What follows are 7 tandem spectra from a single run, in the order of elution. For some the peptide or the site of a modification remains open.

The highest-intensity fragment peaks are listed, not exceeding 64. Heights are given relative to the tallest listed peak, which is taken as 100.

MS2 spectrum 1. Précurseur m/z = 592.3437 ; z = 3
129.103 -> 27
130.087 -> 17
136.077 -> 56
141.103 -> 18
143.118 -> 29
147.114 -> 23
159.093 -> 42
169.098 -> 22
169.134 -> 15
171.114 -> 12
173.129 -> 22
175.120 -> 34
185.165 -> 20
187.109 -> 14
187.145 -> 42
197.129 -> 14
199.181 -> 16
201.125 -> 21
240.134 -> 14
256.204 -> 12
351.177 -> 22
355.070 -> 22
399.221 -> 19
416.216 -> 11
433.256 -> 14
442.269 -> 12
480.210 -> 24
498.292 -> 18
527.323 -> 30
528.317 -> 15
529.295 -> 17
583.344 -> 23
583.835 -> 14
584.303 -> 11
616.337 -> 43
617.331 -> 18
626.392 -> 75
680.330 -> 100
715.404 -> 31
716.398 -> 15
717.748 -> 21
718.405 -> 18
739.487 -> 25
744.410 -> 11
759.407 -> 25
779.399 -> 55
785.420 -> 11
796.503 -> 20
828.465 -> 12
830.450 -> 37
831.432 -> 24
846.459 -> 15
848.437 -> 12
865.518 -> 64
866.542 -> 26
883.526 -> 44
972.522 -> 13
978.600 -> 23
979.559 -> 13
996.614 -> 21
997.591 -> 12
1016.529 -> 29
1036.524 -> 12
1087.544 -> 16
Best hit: EK[+28.0313]IQVLGSLVSLEM[+15.9949]GK
How sure: 65%
Measured neutral mass: 1774.009 Da
Marked peaks:
129.103 -> 27 [y1-18]
130.087 -> 17 [y1-17]
136.077 -> 56 [?]
141.103 -> 18 [?]
143.118 -> 29 [internal LG-28]
147.114 -> 23 [y1]
159.093 -> 42 [?]
169.098 -> 22 [?]
169.134 -> 15 [?]
171.114 -> 12 [internal LG]
173.129 -> 22 [internal SL-28]
175.120 -> 34 [?]
185.165 -> 20 [?]
187.109 -> 14 [y2-17]
187.145 -> 42 [?]
197.129 -> 14 [?]
199.181 -> 16 [?]
201.125 -> 21 [internal SL]
240.134 -> 14 [?]
256.204 -> 12 [?]
351.177 -> 22 [y3]
355.070 -> 22 [?]
399.221 -> 19 [?]
416.216 -> 11 [y4-64]
433.256 -> 14 [b8-18^2+]
442.269 -> 12 [b8^2+]
480.210 -> 24 [y4]
498.292 -> 18 [?]
527.323 -> 30 [b4]
528.317 -> 15 [?]
529.295 -> 17 [?]
583.344 -> 23 [b11-17^2+]
583.835 -> 14 [?]
584.303 -> 11 [?]
616.337 -> 43 [y12-17^2+]
617.331 -> 18 [?]
626.392 -> 75 [b5]
680.330 -> 100 [y6]
715.404 -> 31 [y7-64]
716.398 -> 15 [?]
717.748 -> 21 [?]
718.405 -> 18 [?]
739.487 -> 25 [b6]
744.410 -> 11 [?]
759.407 -> 25 [?]
779.399 -> 55 [y7]
785.420 -> 11 [?]
796.503 -> 20 [b7]
828.465 -> 12 [?]
830.450 -> 37 [?]
831.432 -> 24 [?]
846.459 -> 15 [?]
848.437 -> 12 [?]
865.518 -> 64 [b8-18]
866.542 -> 26 [?]
883.526 -> 44 [b8]
972.522 -> 13 [?]
978.600 -> 23 [b9-18]
979.559 -> 13 [?]
996.614 -> 21 [b9]
997.591 -> 12 [?]
1016.529 -> 29 [?]
1036.524 -> 12 [y10]
1087.544 -> 16 [?]

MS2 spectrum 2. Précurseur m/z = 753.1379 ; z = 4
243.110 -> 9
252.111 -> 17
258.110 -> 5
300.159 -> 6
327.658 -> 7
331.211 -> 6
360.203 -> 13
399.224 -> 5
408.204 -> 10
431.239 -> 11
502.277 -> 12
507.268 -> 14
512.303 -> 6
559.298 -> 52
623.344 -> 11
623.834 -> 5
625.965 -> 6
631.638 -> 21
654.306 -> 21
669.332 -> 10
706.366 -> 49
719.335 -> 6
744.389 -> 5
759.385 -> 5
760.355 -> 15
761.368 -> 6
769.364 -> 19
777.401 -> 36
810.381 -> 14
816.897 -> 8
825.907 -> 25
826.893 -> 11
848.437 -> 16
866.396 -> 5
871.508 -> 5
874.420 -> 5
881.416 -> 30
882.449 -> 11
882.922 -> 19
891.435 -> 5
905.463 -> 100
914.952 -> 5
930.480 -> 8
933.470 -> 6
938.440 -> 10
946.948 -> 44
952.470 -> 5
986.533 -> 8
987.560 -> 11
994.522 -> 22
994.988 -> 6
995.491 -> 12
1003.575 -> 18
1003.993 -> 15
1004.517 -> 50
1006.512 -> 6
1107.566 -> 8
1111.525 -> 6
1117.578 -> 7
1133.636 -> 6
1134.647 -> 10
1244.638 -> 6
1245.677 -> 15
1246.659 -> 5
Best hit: NHGVVM[+15.9949]PDANK[+14.0157]ENTLNQLVGAAFGAAGQR
How sure: 60%
Not ruled out: NHGVVM[+15.9949]PDANKE[+14.0157]NTLNQLVGAAFGAAGQR [20%]
Measured neutral mass: 3008.522 Da
Marked peaks, taking the likeliest candidate:
243.110 -> 9 [internal NQ]
252.111 -> 17 [b2]
258.110 -> 5 [?]
300.159 -> 6 [?]
327.658 -> 7 [b6^2+]
331.211 -> 6 [?]
360.203 -> 13 [y3]
399.224 -> 5 [?]
408.204 -> 10 [b4]
431.239 -> 11 [y4]
502.277 -> 12 [y5]
507.268 -> 14 [b5]
512.303 -> 6 [?]
559.298 -> 52 [y6]
623.344 -> 11 [y13^2+]
623.834 -> 5 [?]
625.965 -> 6 [?]
631.638 -> 21 [b17^3+]
654.306 -> 21 [b6]
669.332 -> 10 [b18^3+]
706.366 -> 49 [y7]
719.335 -> 6 [?]
744.389 -> 5 [?]
759.385 -> 5 [?]
760.355 -> 15 [b14-18^2+]
761.368 -> 6 [?]
769.364 -> 19 [b14^2+]
777.401 -> 36 [y8]
810.381 -> 14 [?]
816.897 -> 8 [b15-18^2+]
825.907 -> 25 [b15^2+]
826.893 -> 11 [?]
848.437 -> 16 [y9]
866.396 -> 5 [b8]
871.508 -> 5 [?]
874.420 -> 5 [b16-17^2+]
881.416 -> 30 [?]
882.449 -> 11 [?]
882.922 -> 19 [b16^2+]
891.435 -> 5 [?]
905.463 -> 100 [y10]
914.952 -> 5 [?]
930.480 -> 8 [?]
933.470 -> 6 [?]
938.440 -> 10 [b17-17^2+]
946.948 -> 44 [b17^2+]
952.470 -> 5 [?]
986.533 -> 8 [?]
987.560 -> 11 [?]
994.522 -> 22 [?]
994.988 -> 6 [b18-17^2+]
995.491 -> 12 [b18-17^2+ isotope]
1003.575 -> 18 [?]
1003.993 -> 15 [?]
1004.517 -> 50 [y11]
1006.512 -> 6 [?]
1107.566 -> 8 [?]
1111.525 -> 6 [?]
1117.578 -> 7 [?]
1133.636 -> 6 [?]
1134.647 -> 10 [?]
1244.638 -> 6 [?]
1245.677 -> 15 [y13]
1246.659 -> 5 [?]

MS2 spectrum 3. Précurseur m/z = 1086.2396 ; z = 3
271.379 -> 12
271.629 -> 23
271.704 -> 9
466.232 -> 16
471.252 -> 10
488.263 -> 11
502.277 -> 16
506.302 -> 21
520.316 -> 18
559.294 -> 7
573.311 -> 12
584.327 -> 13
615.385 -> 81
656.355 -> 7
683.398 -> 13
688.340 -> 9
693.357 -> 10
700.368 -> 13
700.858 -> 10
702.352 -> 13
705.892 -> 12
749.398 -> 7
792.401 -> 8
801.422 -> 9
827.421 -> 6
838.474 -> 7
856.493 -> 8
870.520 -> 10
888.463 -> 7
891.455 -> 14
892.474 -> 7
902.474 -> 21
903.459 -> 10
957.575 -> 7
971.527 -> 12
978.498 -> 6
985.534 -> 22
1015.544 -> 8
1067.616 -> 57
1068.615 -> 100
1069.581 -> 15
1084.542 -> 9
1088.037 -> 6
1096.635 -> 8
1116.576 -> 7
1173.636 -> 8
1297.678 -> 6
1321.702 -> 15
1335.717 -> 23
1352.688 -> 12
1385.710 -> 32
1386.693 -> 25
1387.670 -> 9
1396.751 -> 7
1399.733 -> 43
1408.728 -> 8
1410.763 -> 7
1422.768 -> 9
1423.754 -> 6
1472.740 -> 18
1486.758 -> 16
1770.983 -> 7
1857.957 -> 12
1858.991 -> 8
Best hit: no confident match
Measured neutral mass: 3255.697 Da

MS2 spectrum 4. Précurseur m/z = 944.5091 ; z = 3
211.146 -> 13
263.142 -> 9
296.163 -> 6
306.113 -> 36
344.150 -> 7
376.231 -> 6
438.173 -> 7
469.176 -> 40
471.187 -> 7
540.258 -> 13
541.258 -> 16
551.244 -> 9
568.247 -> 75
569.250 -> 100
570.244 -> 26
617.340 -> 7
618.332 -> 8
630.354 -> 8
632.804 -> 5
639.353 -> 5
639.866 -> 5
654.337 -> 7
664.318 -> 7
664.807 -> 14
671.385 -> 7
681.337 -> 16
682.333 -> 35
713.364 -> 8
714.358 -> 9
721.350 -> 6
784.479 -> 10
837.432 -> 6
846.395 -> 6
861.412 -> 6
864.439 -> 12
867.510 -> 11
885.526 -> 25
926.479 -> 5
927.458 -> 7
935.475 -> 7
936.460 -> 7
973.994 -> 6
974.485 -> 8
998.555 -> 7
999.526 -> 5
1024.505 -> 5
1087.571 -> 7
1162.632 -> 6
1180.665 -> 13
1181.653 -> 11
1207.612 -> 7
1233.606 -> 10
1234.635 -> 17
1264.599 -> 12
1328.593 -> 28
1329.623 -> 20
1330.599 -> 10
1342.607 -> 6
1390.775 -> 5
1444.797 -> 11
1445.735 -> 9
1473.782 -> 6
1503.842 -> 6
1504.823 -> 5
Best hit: K[+14.0157]AGWTIITPPTPIIPDDHPLWM[+15.9949]SSK
How sure: 35%
Measured neutral mass: 2830.505 Da
Marked peaks:
211.146 -> 13 [?]
263.142 -> 9 [?]
296.163 -> 6 [?]
306.113 -> 36 [?]
344.150 -> 7 [?]
376.231 -> 6 [?]
438.173 -> 7 [?]
469.176 -> 40 [?]
471.187 -> 7 [?]
540.258 -> 13 [?]
541.258 -> 16 [?]
551.244 -> 9 [?]
568.247 -> 75 [?]
569.250 -> 100 [?]
570.244 -> 26 [?]
617.340 -> 7 [?]
618.332 -> 8 [?]
630.354 -> 8 [b12-18^2+]
632.804 -> 5 [y11-64^2+]
639.353 -> 5 [?]
639.866 -> 5 [?]
654.337 -> 7 [?]
664.318 -> 7 [?]
664.807 -> 14 [y11^2+]
671.385 -> 7 [b6]
681.337 -> 16 [?]
682.333 -> 35 [?]
713.364 -> 8 [?]
714.358 -> 9 [?]
721.350 -> 6 [y12^2+]
784.479 -> 10 [b7]
837.432 -> 6 [?]
846.395 -> 6 [?]
861.412 -> 6 [?]
864.439 -> 12 [y7]
867.510 -> 11 [b8-18]
885.526 -> 25 [b8]
926.479 -> 5 [?]
927.458 -> 7 [?]
935.475 -> 7 [?]
936.460 -> 7 [?]
973.994 -> 6 [y17^2+]
974.485 -> 8 [?]
998.555 -> 7 [?]
999.526 -> 5 [?]
1024.505 -> 5 [y18^2+]
1087.571 -> 7 [?]
1162.632 -> 6 [?]
1180.665 -> 13 [b11]
1181.653 -> 11 [?]
1207.612 -> 7 [?]
1233.606 -> 10 [?]
1234.635 -> 17 [?]
1264.599 -> 12 [y11-64]
1328.593 -> 28 [y11]
1329.623 -> 20 [?]
1330.599 -> 10 [?]
1342.607 -> 6 [?]
1390.775 -> 5 [?]
1444.797 -> 11 [?]
1445.735 -> 9 [?]
1473.782 -> 6 [?]
1503.842 -> 6 [?]
1504.823 -> 5 [?]

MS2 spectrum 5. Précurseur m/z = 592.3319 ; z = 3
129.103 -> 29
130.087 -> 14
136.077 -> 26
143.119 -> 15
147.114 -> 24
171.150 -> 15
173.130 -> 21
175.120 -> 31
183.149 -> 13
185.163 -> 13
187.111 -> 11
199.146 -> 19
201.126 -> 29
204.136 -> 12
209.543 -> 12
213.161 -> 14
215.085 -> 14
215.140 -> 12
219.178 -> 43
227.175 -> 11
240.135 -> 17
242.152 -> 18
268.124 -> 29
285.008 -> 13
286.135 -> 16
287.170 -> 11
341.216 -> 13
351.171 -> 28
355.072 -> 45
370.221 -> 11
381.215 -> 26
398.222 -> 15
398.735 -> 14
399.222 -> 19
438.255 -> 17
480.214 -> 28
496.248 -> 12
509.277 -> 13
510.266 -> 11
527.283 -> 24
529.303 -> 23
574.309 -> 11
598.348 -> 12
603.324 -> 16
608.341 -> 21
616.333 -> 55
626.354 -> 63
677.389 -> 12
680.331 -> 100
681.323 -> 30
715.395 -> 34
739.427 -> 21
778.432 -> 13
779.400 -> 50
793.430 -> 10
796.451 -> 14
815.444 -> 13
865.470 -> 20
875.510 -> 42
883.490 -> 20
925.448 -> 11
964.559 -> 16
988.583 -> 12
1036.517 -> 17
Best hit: [+27.9949]-EKIQVLGSLVSLEM[+15.9949]GK
How sure: 85%
Chemical formula: C77H135N19O26S | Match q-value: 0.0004 | Measured neutral mass: 1773.974 Da
Marked peaks:
129.103 -> 29 [y1-18]
130.087 -> 14 [y1-17]
136.077 -> 26 [?]
143.119 -> 15 [?]
147.114 -> 24 [y1]
171.150 -> 15 [?]
173.130 -> 21 [?]
175.120 -> 31 [?]
183.149 -> 13 [?]
185.163 -> 13 [internal VL-28]
187.111 -> 11 [y2-17]
199.146 -> 19 [?]
201.126 -> 29 [?]
204.136 -> 12 [y2]
209.543 -> 12 [?]
213.161 -> 14 [internal VL]
215.085 -> 14 [?]
215.140 -> 12 [?]
219.178 -> 43 [?]
227.175 -> 11 [?]
240.135 -> 17 [?]
242.152 -> 18 [internal IQ]
268.124 -> 29 [b2-18]
285.008 -> 13 [?]
286.135 -> 16 [b2]
287.170 -> 11 [y3-64]
341.216 -> 13 [?]
351.171 -> 28 [y3]
355.072 -> 45 [?]
370.221 -> 11 [b6^2+]
381.215 -> 26 [b3-18]
398.222 -> 15 [?]
398.735 -> 14 [b7^2+]
399.222 -> 19 [b3]
438.255 -> 17 [?]
480.214 -> 28 [y4]
496.248 -> 12 [?]
509.277 -> 13 [b4-18]
510.266 -> 11 [b4-17]
527.283 -> 24 [b4]
529.303 -> 23 [y5-64]
574.309 -> 11 [?]
598.348 -> 12 [?]
603.324 -> 16 [?]
608.341 -> 21 [b5-18]
616.333 -> 55 [y12-17^2+]
626.354 -> 63 [b5]
677.389 -> 12 [?]
680.331 -> 100 [y6]
681.323 -> 30 [?]
715.395 -> 34 [?]
739.427 -> 21 [b6]
778.432 -> 13 [b7-18]
779.400 -> 50 [y7]
793.430 -> 10 [?]
796.451 -> 14 [b7]
815.444 -> 13 [?]
865.470 -> 20 [b8-18]
875.510 -> 42 [?]
883.490 -> 20 [b8]
925.448 -> 11 [?]
964.559 -> 16 [?]
988.583 -> 12 [?]
1036.517 -> 17 [y10]

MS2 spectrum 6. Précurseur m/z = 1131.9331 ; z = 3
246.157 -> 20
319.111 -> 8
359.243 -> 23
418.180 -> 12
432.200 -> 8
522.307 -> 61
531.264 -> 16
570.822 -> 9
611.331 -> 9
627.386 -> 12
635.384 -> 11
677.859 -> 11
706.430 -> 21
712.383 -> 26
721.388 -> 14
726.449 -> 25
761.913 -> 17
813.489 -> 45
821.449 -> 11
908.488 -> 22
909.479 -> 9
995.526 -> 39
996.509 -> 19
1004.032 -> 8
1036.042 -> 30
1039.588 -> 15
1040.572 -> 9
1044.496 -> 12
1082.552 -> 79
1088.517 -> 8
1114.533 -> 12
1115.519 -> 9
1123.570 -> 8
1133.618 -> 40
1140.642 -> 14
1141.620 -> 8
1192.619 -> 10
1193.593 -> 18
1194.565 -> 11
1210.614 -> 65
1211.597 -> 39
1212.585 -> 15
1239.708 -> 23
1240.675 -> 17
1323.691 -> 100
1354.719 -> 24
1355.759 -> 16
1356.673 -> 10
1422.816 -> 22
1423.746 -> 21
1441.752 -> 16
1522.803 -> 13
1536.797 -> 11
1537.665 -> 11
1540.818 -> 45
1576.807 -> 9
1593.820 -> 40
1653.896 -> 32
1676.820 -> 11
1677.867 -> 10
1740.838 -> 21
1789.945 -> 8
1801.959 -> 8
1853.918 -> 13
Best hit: AALSAGK[+28.0313]VSPETVDSVIM[+15.9949]GNVLQSSSDAIYLAR
How sure: 80%
Measured neutral mass: 3392.777 Da
Marked peaks:
246.157 -> 20 [y2]
319.111 -> 8 [internal M[+15.9949]GN]
359.243 -> 23 [y3]
418.180 -> 12 [internal M[+15.9949]GNV]
432.200 -> 8 [?]
522.307 -> 61 [y4]
531.264 -> 16 [?]
570.822 -> 9 [b12^2+]
611.331 -> 9 [?]
627.386 -> 12 [b7]
635.384 -> 11 [y5]
677.859 -> 11 [b14^2+]
706.430 -> 21 [y6]
712.383 -> 26 [b15-18^2+]
721.388 -> 14 [b15^2+]
726.449 -> 25 [b8]
761.913 -> 17 [b16-18^2+]
813.489 -> 45 [b9]
821.449 -> 11 [y7]
908.488 -> 22 [y8]
909.479 -> 9 [?]
995.526 -> 39 [y9]
996.509 -> 19 [?]
1004.032 -> 8 [?]
1036.042 -> 30 [b21^2+]
1039.588 -> 15 [b11]
1040.572 -> 9 [?]
1044.496 -> 12 [?]
1082.552 -> 79 [y10]
1088.517 -> 8 [?]
1114.533 -> 12 [?]
1115.519 -> 9 [?]
1123.570 -> 8 [?]
1133.618 -> 40 [?]
1140.642 -> 14 [b12]
1141.620 -> 8 [?]
1192.619 -> 10 [y11-18]
1193.593 -> 18 [y11-17]
1194.565 -> 11 [?]
1210.614 -> 65 [y11]
1211.597 -> 39 [?]
1212.585 -> 15 [?]
1239.708 -> 23 [b13]
1240.675 -> 17 [?]
1323.691 -> 100 [y12]
1354.719 -> 24 [b14]
1355.759 -> 16 [?]
1356.673 -> 10 [?]
1422.816 -> 22 [?]
1423.746 -> 21 [b15-18]
1441.752 -> 16 [b15]
1522.803 -> 13 [b16-18]
1536.797 -> 11 [y14]
1537.665 -> 11 [?]
1540.818 -> 45 [b16]
1576.807 -> 9 [y15-17]
1593.820 -> 40 [y15]
1653.896 -> 32 [b17]
1676.820 -> 11 [?]
1677.867 -> 10 [?]
1740.838 -> 21 [y16]
1789.945 -> 8 [y17-64]
1801.959 -> 8 [?]
1853.918 -> 13 [y17]

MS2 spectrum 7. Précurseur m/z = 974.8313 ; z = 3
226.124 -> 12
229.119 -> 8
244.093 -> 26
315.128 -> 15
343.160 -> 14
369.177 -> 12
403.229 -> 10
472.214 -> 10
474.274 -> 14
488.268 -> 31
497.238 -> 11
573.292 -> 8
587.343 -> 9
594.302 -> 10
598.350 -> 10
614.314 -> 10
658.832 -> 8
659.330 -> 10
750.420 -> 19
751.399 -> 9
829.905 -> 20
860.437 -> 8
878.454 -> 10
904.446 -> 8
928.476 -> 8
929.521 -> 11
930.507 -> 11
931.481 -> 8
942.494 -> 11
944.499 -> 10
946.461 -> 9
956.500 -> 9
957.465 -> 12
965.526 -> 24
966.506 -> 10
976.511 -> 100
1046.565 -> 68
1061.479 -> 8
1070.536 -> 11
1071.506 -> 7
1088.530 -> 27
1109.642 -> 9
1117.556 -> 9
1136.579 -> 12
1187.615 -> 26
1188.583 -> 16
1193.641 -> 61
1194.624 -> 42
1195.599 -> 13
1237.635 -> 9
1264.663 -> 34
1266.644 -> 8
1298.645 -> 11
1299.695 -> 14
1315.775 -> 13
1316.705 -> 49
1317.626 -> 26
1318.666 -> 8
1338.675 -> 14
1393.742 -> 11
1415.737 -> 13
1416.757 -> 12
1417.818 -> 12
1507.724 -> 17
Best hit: AGLSLK[+27.9949]DM[+15.9949]DLVEVNEAFAPQYLAVER
How sure: 60%
Not ruled out: [+27.9949]-AGLSLKDM[+15.9949]DLVEVNEAFAPQYLAVER [25%]
Measured neutral mass: 2921.472 Da
Marked peaks, taking the likeliest candidate:
226.124 -> 12 [?]
229.119 -> 8 [?]
244.093 -> 26 [?]
315.128 -> 15 [internal NEA]
343.160 -> 14 [internal EVN]
369.177 -> 12 [?]
403.229 -> 10 [y3]
472.214 -> 10 [?]
474.274 -> 14 [y4]
488.268 -> 31 [y8^2+]
497.238 -> 11 [?]
573.292 -> 8 [?]
587.343 -> 9 [y5]
594.302 -> 10 [b11^2+]
598.350 -> 10 [b6]
614.314 -> 10 [?]
658.832 -> 8 [b12^2+]
659.330 -> 10 [b12^2+ isotope]
750.420 -> 19 [y6]
751.399 -> 9 [?]
829.905 -> 20 [b15^2+]
860.437 -> 8 [?]
878.454 -> 10 [?]
904.446 -> 8 [?]
928.476 -> 8 [?]
929.521 -> 11 [?]
930.507 -> 11 [?]
931.481 -> 8 [?]
942.494 -> 11 [?]
944.499 -> 10 [?]
946.461 -> 9 [?]
956.500 -> 9 [?]
957.465 -> 12 [?]
965.526 -> 24 [y17-18^2+]
966.506 -> 10 [?]
976.511 -> 100 [?]
1046.565 -> 68 [y9]
1061.479 -> 8 [?]
1070.536 -> 11 [b10-18]
1071.506 -> 7 [b10-17]
1088.530 -> 27 [b10]
1109.642 -> 9 [?]
1117.556 -> 9 [?]
1136.579 -> 12 [?]
1187.615 -> 26 [b11]
1188.583 -> 16 [?]
1193.641 -> 61 [y10]
1194.624 -> 42 [?]
1195.599 -> 13 [?]
1237.635 -> 9 [?]
1264.663 -> 34 [y11]
1266.644 -> 8 [?]
1298.645 -> 11 [b12-18]
1299.695 -> 14 [?]
1315.775 -> 13 [?]
1316.705 -> 49 [?]
1317.626 -> 26 [?]
1318.666 -> 8 [?]
1338.675 -> 14 [?]
1393.742 -> 11 [?]
1415.737 -> 13 [b13]
1416.757 -> 12 [?]
1417.818 -> 12 [?]
1507.724 -> 17 [y13]

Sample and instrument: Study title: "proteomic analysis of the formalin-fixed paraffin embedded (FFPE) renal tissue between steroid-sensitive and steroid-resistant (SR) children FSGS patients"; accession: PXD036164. The sample was prepared from Homo sapiens. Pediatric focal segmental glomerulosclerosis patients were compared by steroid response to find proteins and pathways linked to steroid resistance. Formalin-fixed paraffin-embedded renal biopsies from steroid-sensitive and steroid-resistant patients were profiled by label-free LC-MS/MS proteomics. Digestion: trypsin. The instrument was Q Exactive HF, and the fragmentation method was HCD.